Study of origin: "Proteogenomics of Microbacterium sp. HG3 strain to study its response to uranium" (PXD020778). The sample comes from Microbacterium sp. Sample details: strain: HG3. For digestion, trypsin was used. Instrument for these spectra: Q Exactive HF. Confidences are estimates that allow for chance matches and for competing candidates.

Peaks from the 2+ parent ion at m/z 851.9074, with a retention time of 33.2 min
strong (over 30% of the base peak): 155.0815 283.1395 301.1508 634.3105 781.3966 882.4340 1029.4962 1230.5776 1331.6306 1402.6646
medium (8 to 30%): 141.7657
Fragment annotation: 634.3105 y6, 781.3966 y7 +F, 882.4340 y8 +T, 1029.4962 y9 +F, 1230.5776 y11 +SN, 1331.6306 y12 +T, 1402.6646 y13 +A, 301.1508 b3 +ATQ, 155.0815 b2-H2O, 283.1395 b3-H2O
Call: ATQATSNFTFNNSTAK (confidence 0.90)
Mass error: +2.6 ppm; Bonds covered: 7 of 15; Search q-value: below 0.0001